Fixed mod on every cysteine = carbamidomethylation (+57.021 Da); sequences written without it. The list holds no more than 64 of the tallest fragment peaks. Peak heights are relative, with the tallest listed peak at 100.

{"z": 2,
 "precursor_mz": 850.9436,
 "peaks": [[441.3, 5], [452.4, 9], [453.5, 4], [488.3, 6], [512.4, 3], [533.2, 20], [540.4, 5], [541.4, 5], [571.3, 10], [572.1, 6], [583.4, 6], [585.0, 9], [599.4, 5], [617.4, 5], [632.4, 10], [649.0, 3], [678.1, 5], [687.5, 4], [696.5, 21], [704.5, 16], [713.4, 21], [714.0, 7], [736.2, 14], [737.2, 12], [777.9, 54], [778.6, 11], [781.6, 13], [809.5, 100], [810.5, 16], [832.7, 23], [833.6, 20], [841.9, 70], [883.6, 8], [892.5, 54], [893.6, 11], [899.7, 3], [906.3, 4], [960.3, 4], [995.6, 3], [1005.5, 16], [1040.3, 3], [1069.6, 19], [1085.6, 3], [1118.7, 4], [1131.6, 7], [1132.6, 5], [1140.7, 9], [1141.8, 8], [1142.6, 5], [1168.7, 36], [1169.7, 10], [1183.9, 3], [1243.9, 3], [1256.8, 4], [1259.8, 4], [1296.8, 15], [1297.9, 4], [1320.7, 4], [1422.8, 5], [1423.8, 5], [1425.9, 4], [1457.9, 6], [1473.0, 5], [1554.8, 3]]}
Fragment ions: 533.2 (y4) | 632.4 (y5 +V) | 892.5 (y7 +PY) | 1005.5 (y8 +L) | 1118.7 (y9 +L) | 1320.7 (y11 +MA) | 1457.9 (y12 +H) | 512.4 (b4) | 583.4 (b5 +A) | 696.5 (b6 +L) | 809.5 (b7 +L) | 1069.6 (b9 +PY) | 1168.7 (b10 +V) | 585.0 (b10++) | 1296.8 (b11 +K) | 1425.9 (b12 +E) | 713.4 (b12++) | 1554.8 (b13 +E) | 777.9 (b13++) | 1140.7 (a10) | 841.9 (prec-H2O++) | 810.5 (b7 M+1) | 893.6 (y7 M+1) | 1169.7 (b10 M+1) | 1297.9 (b11 M+1)
Assignment: SRHMALLPYVKEEQ
Posterior probability: 99%
Monoisotopic mass: 1699.8716 Da | Bonds covered: 11 of 13 | Source protein: Small ribosomal subunit protein bS18 (rpsR, A6QE49) | Location: 67-80 | Species: Staphylococcus aureus | Neutral mass: 1699.873 Da | Order taken from the database: S1-R2, P8-Y9

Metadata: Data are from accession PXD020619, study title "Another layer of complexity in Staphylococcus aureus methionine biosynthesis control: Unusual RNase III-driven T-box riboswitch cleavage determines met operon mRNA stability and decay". Species: Staphylococcus aureus subsp. aureus str. Newman. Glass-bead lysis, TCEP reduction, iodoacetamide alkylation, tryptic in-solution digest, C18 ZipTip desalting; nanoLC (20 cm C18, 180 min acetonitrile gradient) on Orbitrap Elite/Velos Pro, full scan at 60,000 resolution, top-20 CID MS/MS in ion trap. The sample: strain: Newman; material: cells; medium: chemically defined medium without methionine; treatment: methionine addition after methionine deprivation; dose: 10 mM methionine. Enzymatic digestion was performed using trypsin. Fragment tolerance: 0.5 m/z.